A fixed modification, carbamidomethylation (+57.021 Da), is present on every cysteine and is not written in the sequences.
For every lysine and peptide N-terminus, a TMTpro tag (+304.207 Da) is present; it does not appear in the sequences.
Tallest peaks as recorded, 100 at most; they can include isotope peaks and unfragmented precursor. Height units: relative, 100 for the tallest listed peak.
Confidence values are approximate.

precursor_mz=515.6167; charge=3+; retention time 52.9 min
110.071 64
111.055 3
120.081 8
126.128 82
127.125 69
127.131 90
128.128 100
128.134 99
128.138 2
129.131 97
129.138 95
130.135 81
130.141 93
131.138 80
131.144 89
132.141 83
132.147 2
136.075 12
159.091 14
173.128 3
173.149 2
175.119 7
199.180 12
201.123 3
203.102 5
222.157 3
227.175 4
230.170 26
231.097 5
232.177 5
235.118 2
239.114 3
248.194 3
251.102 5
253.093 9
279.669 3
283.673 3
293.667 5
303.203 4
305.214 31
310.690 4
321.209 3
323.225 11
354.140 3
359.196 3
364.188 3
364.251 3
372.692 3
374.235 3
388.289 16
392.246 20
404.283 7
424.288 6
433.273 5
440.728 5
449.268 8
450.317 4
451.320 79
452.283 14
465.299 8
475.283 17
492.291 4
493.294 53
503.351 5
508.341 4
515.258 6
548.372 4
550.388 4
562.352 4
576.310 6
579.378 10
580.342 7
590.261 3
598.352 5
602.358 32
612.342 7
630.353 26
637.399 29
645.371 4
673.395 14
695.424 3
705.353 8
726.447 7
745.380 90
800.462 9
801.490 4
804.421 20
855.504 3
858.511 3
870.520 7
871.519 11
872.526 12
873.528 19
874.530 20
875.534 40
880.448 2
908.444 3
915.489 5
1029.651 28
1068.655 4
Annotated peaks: 451.320 = y1 | 637.399 = y2 | 800.462 = y3 | 915.489 = y4 | 392.246 = b1 | 493.294 = b2 | 630.353 = b3 | 745.380 = b4 | 908.444 = b5 | 310.690 = y2-17^2+ | 475.283 = b2-18 | 612.342 = b3-18 | 364.188 = b4-18^2+ | 364.251 = a1 | 465.299 = a2 | 602.358 = a3 | 880.448 = a5 | 239.114 = int. TH | 253.093 = int. HD | 354.140 = int. THD | 110.071 = Imm-H | 136.075 = Imm-Y | 159.091 = Imm-W | 305.214 = intact tag | 126.128 = reporter ion | 127.125 = reporter ion | 127.131 = reporter ion | 128.128 = reporter ion | 128.134 = reporter ion | 128.138 = reporter ion | 129.131 = reporter ion | 129.138 = reporter ion | 130.135 = reporter ion | 130.141 = reporter ion | 131.138 = reporter ion | 131.144 = reporter ion | 132.141 = reporter ion | 132.147 = reporter ion
Peptide call: STHDYWK, confident, 99%
PTMs: only the fixed ones
Mass error: +0.2 ppm
Share of listed intensity explained: 77%
Bonds covered: 6 of 6
Protein: Inorganic pyrophosphatase (Ppa1, Q9D819)
Residues: 222-228
Organism: Mus musculus
Observed mass: 1543.828 Da
Residues whose order the peaks leave open: none

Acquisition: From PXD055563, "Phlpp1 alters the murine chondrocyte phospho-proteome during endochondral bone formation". Sample from Mus musculus. Digestion enzyme: trypsin. The peptides were measured on Orbitrap Fusion Lumos.